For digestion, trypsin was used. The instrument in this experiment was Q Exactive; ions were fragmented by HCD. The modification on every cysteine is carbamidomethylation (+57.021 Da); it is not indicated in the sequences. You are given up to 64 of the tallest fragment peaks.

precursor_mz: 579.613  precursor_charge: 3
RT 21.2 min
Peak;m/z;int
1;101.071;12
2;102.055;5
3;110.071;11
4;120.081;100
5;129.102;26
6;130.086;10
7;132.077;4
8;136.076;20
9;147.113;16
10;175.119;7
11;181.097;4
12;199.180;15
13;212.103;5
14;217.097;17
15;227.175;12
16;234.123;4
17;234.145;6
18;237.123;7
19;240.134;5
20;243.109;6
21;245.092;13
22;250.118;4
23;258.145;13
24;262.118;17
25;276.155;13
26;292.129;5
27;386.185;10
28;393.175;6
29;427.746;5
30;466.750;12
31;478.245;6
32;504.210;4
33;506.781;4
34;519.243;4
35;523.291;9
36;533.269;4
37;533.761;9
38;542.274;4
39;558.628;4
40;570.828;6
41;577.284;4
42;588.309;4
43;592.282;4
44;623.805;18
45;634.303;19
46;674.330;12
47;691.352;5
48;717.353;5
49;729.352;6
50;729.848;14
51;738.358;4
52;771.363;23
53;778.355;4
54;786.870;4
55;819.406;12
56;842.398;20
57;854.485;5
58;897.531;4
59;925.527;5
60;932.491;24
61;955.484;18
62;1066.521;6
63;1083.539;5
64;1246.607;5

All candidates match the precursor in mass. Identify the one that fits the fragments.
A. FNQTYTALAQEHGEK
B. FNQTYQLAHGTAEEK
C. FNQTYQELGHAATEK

FNQTYQLAHGTAEEK, candidate B.

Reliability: secure, 99%
Assigned peaks: 147.113 -> y1, 276.155 -> y2, 577.284 -> y5, 634.303 -> y6, 771.363 -> y7, 386.185 -> y7++, 842.398 -> y8, 955.484 -> y9, 478.245 -> y9++, 1083.539 -> y10, 542.274 -> y10++, 1246.607 -> y11, 623.805 -> y11++, 674.330 -> y12++, 738.358 -> y13++, 262.118 -> b2, 129.102 -> y1-H2O, 130.086 -> y1-NH3, 258.145 -> y2-H2O, 1066.521 -> y10-NH3, 533.269 -> y10-H2O++, 533.761 -> y10-NH3++, 729.352 -> y13-H2O++, 729.848 -> y13-NH3++, 245.092 -> b2-NH3, 234.123 -> a2, 243.109 -> internal NQ, 292.129 -> internal YQ, 393.175 -> internal QTY, 101.071 -> imm(Q), 102.055 -> imm(E), 110.071 -> imm(H), 120.081 -> imm(F), 136.076 -> imm(Y)